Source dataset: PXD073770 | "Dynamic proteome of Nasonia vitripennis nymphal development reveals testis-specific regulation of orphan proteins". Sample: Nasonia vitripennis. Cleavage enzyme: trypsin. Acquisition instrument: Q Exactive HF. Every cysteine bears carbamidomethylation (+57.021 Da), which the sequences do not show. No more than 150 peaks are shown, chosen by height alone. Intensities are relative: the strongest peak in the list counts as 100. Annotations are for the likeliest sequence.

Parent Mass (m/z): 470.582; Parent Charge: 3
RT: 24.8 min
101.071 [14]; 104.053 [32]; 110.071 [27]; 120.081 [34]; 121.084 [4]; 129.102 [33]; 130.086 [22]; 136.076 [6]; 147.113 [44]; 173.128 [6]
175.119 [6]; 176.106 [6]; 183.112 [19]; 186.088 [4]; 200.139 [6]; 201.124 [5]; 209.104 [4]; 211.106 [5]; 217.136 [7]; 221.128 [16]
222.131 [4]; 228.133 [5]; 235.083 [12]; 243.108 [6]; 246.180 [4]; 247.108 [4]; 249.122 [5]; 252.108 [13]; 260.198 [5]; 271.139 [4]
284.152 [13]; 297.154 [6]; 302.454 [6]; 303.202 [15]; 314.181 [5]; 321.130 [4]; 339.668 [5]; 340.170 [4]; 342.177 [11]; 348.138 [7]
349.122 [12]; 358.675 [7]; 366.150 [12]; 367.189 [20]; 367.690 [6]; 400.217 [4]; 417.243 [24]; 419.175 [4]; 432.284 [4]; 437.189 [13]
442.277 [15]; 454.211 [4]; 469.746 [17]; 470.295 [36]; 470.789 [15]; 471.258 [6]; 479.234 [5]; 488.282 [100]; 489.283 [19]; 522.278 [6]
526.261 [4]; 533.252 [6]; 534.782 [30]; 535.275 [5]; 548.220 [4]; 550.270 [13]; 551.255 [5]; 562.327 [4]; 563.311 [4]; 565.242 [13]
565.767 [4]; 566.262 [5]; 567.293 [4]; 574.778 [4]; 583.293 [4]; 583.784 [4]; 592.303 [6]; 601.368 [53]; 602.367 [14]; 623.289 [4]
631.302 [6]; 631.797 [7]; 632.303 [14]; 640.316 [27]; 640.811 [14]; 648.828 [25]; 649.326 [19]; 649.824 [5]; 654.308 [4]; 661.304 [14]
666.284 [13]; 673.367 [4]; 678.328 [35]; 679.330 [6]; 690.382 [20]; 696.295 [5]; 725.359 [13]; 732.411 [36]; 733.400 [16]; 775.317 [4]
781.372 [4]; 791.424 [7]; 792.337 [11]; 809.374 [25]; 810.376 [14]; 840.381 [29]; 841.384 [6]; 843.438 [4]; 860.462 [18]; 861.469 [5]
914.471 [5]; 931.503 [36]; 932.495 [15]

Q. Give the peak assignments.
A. {"101.071": "immonium Q", "104.053": "immonium M", "110.071": "immonium H", "129.102": "y1-H2O", "130.086": "y1-NH3", "147.113": "y1", "186.088": "int(AN)", "200.139": "a2", "209.104": "int(HA)", "211.106": "b2-NH3", "228.133": "b2", "243.108": "int(ANG)", "246.180": "y2", "252.108": "int(NH)", "271.139": "int(NGV)", "303.202": "y3", "314.181": "a3", "339.668": "b6 2+", "340.170": "b6 2+ isotope", "342.177": "b3", "366.150": "int(NNH)", "400.217": "y4-NH3", "417.243": "y4", "437.189": "int(NNHA)", "479.234": "b4", "488.282": "y5", "489.283": "y5 isotope", "522.278": "a5", "526.261": "y10-NH3 2+", "533.252": "b5-NH3", "534.782": "y10 2+", "550.270": "b5", "583.293": "y11-NH3 2+", "601.368": "y6", "602.367": "y6 isotope", "640.316": "y12-NH3 2+", "648.828": "y12 2+", "649.326": "y12 2+ isotope", "649.824": "y12 2+ 2nd isotope", "661.304": "b6-NH3", "678.328": "b6", "679.330": "b6 isotope", "732.411": "y7", "781.372": "a7", "792.337": "b7-NH3", "809.374": "b7", "810.376": "b7 isotope", "843.438": "y8-NH3", "860.462": "y8", "861.469": "y8 isotope", "914.471": "y9-NH3", "931.503": "y9"}

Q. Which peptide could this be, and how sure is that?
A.
1. LNNHAQMIANGVK - near certain

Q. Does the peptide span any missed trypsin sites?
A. No.

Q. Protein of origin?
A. Apolipophorins (100120378, A0A7M7G5E8), residues 1398 to 1410.

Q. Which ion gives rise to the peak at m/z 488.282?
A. The peak at m/z 488.282 belongs to y5, i.e. the last 5 residues (ANGVK), charge 1+.